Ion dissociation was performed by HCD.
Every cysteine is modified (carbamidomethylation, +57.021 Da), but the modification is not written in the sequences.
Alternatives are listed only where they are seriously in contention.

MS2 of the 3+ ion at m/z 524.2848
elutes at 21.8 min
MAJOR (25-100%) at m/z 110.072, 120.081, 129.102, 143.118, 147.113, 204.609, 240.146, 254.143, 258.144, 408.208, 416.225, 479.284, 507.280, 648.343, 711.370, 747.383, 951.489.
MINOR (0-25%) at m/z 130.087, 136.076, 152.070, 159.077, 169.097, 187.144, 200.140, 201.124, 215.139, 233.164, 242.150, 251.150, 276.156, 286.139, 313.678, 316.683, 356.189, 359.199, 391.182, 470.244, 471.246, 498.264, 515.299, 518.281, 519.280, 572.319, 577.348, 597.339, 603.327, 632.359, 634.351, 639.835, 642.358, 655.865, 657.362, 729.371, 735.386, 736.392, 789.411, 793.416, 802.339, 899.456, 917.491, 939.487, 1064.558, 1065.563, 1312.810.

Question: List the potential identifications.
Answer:
#1 RHNVFGLDLKDEK | high, 99%

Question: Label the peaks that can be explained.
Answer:
| m/z | ion |
|---|---|
| 110.072 | H immonium |
| 120.081 | F immonium |
| 129.102 | y_1-H2O |
| 130.087 | y_1-NH3 |
| 147.113 | y_1 |
| 204.609 | b_3++ |
| 254.143 | b_4++ |
| 258.144 | y_2-H2O |
| 276.156 | y_2 |
| 286.139 | internal-GLD |
| 316.683 | y_5++ |
| 356.189 | b_6++ |
| 391.182 | y_3 |
| 408.208 | b_3 |
| 470.244 | b_8++ |
| 479.284 | a_4 |
| 507.280 | b_4 |
| 518.281 | p-H2O+++ |
| 519.280 | y_4 |
| 632.359 | y_5 |
| 639.835 | b_11-NH3++ |
| 648.343 | b_11++ |
| 711.370 | b_6 |
| 729.371 | y_6-H2O |
| 747.383 | y_6 |
| 917.491 | y_8 |
| 939.487 | b_8 |
| 1064.558 | y_9 |
| 1065.563 | y_9 iso1 |

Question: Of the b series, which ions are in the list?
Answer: b3, b4, b6, b8 and b11.

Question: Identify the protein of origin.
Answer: Probable ATP-dependent RNA helicase DDX10 (DDX10, Q13206), residues 640 to 652.